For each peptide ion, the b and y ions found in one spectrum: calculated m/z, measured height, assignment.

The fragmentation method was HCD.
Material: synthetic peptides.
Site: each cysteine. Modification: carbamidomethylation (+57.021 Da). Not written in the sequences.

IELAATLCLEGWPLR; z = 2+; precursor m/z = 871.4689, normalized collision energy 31
-----
175.119, 298 = y1
243.134, 852 = b2
288.203, 25 = y2
356.218, 314 = b3
385.256, 656 = y3
427.255, 107 = b4
571.335, 131 = y4
599.340, 27 = b6
628.357, 451 = y5
712.424, 27 = b7
757.399, 268 = y6
870.483, 229 = y7
1030.514, 999 = y8
1143.598, 575 = y9
1244.646, 765 = y10
1315.683, 673 = y11
1386.720, 375 = y12
1499.804, 152 = y13
-----

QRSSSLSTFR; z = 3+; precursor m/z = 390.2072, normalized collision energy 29
-----
175.119, 226 = y1
285.167, 37 = b2
322.187, 192 = y2
372.199, 17 = b3
423.235, 314 = y3
459.231, 72 = b4
510.267, 999 = y4
546.263, 519 = b5
623.351, 99 = y5
659.347, 83 = b6
710.383, 19 = y6
-----

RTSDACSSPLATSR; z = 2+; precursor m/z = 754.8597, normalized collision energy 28
-----
175.119, 177 = y1
363.199, 81 = y3
460.215, 999 = b4
531.252, 44 = b5
644.373, 53 = y6
731.405, 57 = y7
778.315, 44 = b7
865.347, 89 = b8
978.467, 61 = y9
1049.504, 944 = y10
1075.484, 76 = b10
1146.521, 122 = b11
1247.568, 53 = b12
1251.563, 51 = y12
1334.600, 82 = b13
1352.611, 179 = y13
-----

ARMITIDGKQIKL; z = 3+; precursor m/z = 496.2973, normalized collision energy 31
-----
132.102, 406 = y1
187.144, 67 = y3 2+
228.146, 57 = b2
260.197, 216 = y2
287.163, 172 = b5 2+
315.221, 35 = y5 2+
343.732, 479 = y6 2+
359.186, 111 = b3
373.281, 46 = y3
401.245, 134 = y7 2+
457.787, 54 = y8 2+
472.270, 355 = b4
501.340, 87 = y4
508.311, 26 = y9 2+
557.805, 231 = b10 2+
573.318, 999 = b5
614.348, 304 = b11 2+
630.373, 31 = y11 2+
678.395, 221 = b12 2+
858.450, 67 = b8
914.567, 59 = y8
986.545, 128 = b9
-----

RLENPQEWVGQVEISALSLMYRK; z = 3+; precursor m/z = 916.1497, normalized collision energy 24
-----
147.113, 140 = y1
303.214, 177 = y2
399.235, 162 = b3
513.278, 232 = b4
527.259, 469 = b8 2+
576.793, 595 = b9 2+
591.339, 379 = y10 2+
597.318, 369 = y4
669.333, 417 = b11 2+
705.395, 292 = y12 2+
710.402, 263 = y5
718.868, 468 = b12 2+
783.389, 566 = b13 2+
797.434, 495 = y6
797.935, 300 = y14 2+
839.931, 311 = b14 2+
867.432, 500 = b7
883.447, 235 = b15 2+
940.509, 313 = y16 2+
981.555, 436 = y8
1005.030, 132 = y17 2+
1053.511, 351 = b8
1068.587, 999 = y9
1152.580, 491 = b9
1181.671, 464 = y10
1209.601, 167 = b10
1310.714, 692 = y11
1337.660, 203 = b11
1409.782, 226 = y12
1436.728, 147 = b12
-----

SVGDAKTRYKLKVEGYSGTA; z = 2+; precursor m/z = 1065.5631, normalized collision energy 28
-----
430.193, 57 = b5
555.241, 107 = y6
684.284, 144 = y7
723.925, 105 = b13 2+
783.352, 124 = y8
788.446, 411 = b14 2+
816.957, 107 = b15 2+
886.489, 732 = y16 2+
898.489, 999 = b16 2+
911.447, 249 = y9
942.005, 582 = b17 2+
970.515, 387 = b18 2+
972.513, 197 = y18 2+
1021.039, 754 = b19 2+
1024.531, 148 = y10
1106.595, 218 = b10
1219.679, 218 = b11
1347.774, 277 = b12
1446.843, 243 = b13
1575.885, 84 = b14
-----

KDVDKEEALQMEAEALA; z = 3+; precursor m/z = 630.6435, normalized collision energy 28
-----
203.139, 222 = y2
244.129, 22 = b2
274.176, 13 = y3
343.198, 31 = b3
458.225, 43 = b4
514.767, 17 = b9 2+
578.796, 111 = b10 2+
586.320, 17 = b5
644.316, 137 = b11 2+
708.837, 375 = b12 2+
715.362, 25 = b6
744.356, 519 = b13 2+
808.877, 959 = b14 2+
844.396, 999 = b15 2+
844.405, 999 = b7
900.938, 50 = b16 2+
915.442, 40 = b8
1028.526, 58 = b9
1156.584, 47 = b10
1287.625, 12 = b11
-----

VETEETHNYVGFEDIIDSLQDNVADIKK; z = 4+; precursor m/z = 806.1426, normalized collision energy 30
-----
147.113, 103 = y1
229.118, 999 = b2
275.208, 249 = y2
330.166, 78 = b3
388.292, 222 = y3
394.237, 15 = y7 2+
470.704, 70 = b8 2+
503.319, 207 = y4
515.780, 58 = y9 2+
552.236, 103 = b9 2+
572.322, 62 = y10 2+
574.356, 329 = y5
615.838, 224 = y11 2+
630.281, 17 = b11 2+
703.815, 31 = b12 2+
729.894, 262 = y13 2+
768.336, 94 = b13 2+
786.436, 96 = y14 2+
787.467, 296 = y7
825.850, 92 = b14 2+
826.358, 109 = b7
843.949, 144 = y15 2+
882.392, 29 = b15 2+
902.494, 443 = y8
908.470, 142 = y16 2+
940.401, 151 = b8
964.801, 29 = y25 3+
982.005, 62 = y17 2+
998.484, 360 = y26 3+
1010.515, 403 = y18 2+
1030.553, 498 = y9
1041.498, 90 = y27 3+
1060.050, 130 = y19 2+
1103.464, 346 = b9
1141.581, 58 = y20 2+
1143.637, 161 = y10
1198.603, 69 = y21 2+
1202.532, 159 = b10
1230.669, 279 = y11
1259.554, 100 = b11
1345.696, 532 = y12
1458.780, 223 = y13
1535.665, 57 = b13
-----

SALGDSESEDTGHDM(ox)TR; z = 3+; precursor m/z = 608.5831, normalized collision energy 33
-----
159.076, 406 = b2
175.119, 62 = y1
272.160, 91 = b3
276.167, 50 = y2
329.182, 26 = b4
366.658, 21 = y6 2+
417.182, 115 = y7 2+
423.202, 92 = y3
444.209, 24 = b5
474.696, 60 = y8 2+
538.229, 142 = y4
539.217, 71 = y9 2+
582.733, 322 = y10 2+
647.254, 149 = y11 2+
675.288, 99 = y5
690.770, 408 = y12 2+
732.309, 189 = y6
748.284, 264 = y13 2+
776.794, 999 = y14 2+
833.336, 506 = y15 2+
833.357, 506 = y7
948.384, 180 = y8
1077.427, 110 = y9
1164.459, 156 = y10
-----

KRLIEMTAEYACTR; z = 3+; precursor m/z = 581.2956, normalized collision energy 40
-----
175.119, 999 = y1
276.167, 95 = y2
436.197, 175 = y3
507.234, 352 = y4
511.371, 47 = b4
640.414, 182 = b5
670.298, 387 = y5
771.455, 85 = b6
799.340, 218 = y6
870.377, 141 = y7
943.539, 43 = b8
971.425, 72 = y8
1072.582, 39 = b9
-----

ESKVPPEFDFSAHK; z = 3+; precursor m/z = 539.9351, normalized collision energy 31
-----
147.113, 231 = y1
271.153, 40 = b5 2+
284.172, 327 = y2
295.158, 146 = y5 2+
319.679, 46 = b6 2+
345.177, 46 = b3
352.672, 52 = y6 2+
355.209, 116 = y3
442.241, 381 = y4
444.245, 393 = b4
541.298, 172 = b5
587.780, 954 = y10 2+
588.782, 123 = b10 2+
589.309, 623 = y5
637.314, 34 = y11 2+
704.336, 999 = y6
767.393, 371 = b7
851.405, 685 = y7
914.462, 47 = b8
980.447, 147 = y8
1077.500, 133 = y9
1174.553, 41 = y10
-----

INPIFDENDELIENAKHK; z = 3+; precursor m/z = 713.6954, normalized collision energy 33
-----
147.113, 124 = y1
228.134, 608 = b2
284.172, 393 = y2
325.187, 166 = b3
412.267, 79 = y3
420.240, 34 = y7 2+
476.782, 23 = y8 2+
483.304, 104 = y4
541.304, 34 = y9 2+
597.347, 280 = y5
655.839, 110 = y11 2+
720.360, 167 = y12 2+
726.389, 489 = y6
777.873, 237 = y13 2+
839.473, 401 = y7
851.408, 999 = y14 2+
907.950, 148 = y15 2+
952.557, 208 = y8
956.476, 535 = y16 2+
1081.600, 175 = y9
1196.627, 70 = y10
1310.670, 74 = y11
1439.713, 34 = y12
1554.740, 28 = y13
1701.808, 22 = y14
-----

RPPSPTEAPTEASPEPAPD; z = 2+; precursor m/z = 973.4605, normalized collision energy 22
-----
231.098, 999 = y2
254.161, 29 = b2
302.135, 24 = y3
399.187, 859 = y4
438.246, 28 = b4
528.230, 15 = y5
582.288, 6 = b11 2+
617.807, 21 = b12 2+
625.283, 441 = y6
636.346, 10 = b6
661.323, 58 = b13 2+
709.849, 22 = b14 2+
712.315, 153 = y7
765.389, 65 = b7
774.370, 163 = b15 2+
783.352, 42 = y8
822.897, 123 = b16 2+
836.426, 130 = b8
858.415, 903 = b17 2+
906.942, 62 = b18 2+
912.395, 12 = y9
933.479, 7 = b9
1034.526, 19 = b10
1110.495, 72 = y11
1163.569, 61 = b11
1181.532, 24 = y12
1234.606, 140 = b12
1321.638, 390 = b13
1508.675, 8 = y15
1547.734, 444 = b15
1692.760, 8 = y17
1715.823, 158 = b17
-----

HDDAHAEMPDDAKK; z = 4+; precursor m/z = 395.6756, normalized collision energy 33
-----
147.113, 68 = y1
173.626, 111 = y3 2+
231.140, 27 = y4 2+
253.093, 45 = b2
275.208, 83 = y2
288.612, 388 = b5 2+
324.130, 325 = b6 2+
337.179, 28 = y6 2+
346.245, 84 = y3
368.120, 86 = b3
381.182, 5 = y10 3+
388.652, 999 = b7 2+
439.157, 132 = b4
454.172, 127 = b8 2+
461.272, 83 = y4
560.212, 9 = b10 2+
576.216, 52 = b5
576.299, 71 = y5
617.725, 6 = b11 2+
647.253, 30 = b6
673.352, 90 = y6
776.296, 51 = b7
804.392, 10 = y7
907.336, 20 = b8
-----